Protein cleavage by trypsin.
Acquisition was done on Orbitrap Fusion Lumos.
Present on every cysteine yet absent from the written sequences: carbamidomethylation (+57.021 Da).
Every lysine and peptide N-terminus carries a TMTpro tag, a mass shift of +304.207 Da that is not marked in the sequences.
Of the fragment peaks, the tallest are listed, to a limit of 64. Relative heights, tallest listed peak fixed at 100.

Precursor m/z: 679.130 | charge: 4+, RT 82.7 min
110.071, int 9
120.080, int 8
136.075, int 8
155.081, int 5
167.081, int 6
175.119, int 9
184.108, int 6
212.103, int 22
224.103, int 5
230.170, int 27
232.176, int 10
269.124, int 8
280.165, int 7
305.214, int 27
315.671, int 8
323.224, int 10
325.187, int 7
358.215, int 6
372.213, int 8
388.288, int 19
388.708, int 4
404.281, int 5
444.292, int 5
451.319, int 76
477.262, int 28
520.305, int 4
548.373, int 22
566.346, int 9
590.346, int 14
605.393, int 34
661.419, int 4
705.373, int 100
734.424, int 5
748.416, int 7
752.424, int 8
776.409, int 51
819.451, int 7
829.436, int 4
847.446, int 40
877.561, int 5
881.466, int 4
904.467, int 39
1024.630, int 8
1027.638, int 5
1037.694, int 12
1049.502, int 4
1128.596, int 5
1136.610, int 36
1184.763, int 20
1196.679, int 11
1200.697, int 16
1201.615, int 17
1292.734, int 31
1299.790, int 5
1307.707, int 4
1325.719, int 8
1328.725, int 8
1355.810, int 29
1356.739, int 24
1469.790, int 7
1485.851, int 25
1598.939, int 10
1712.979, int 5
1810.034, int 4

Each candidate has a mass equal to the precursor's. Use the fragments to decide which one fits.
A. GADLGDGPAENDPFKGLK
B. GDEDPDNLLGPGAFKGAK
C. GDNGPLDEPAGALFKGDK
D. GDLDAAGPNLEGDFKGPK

D, peptide GDLDAAGPNLEGDFKGPK. b and y ions matched: 1 for A, 2 for B, 3 for C and 16 for D.

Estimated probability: 99%
Peak labels:
120.080  imm F
155.081  GP internal
184.108  PN-28 internal
212.103  PN internal
269.124  GPN internal
305.214  cleaved tag
325.187  PNL internal
451.319  y1
477.262  b2
548.373  y2
590.346  b3
605.393  y3
705.373  b4
734.424  y8-18^2
748.416  a5
752.424  GDFK internal
776.409  b5
819.451  a6
829.436  b6-18
847.446  b6
904.467  b7
1037.694  y4
1184.763  y5
1299.790  y6
1485.851  y8
1598.939  y9
1712.979  y10
1810.034  y11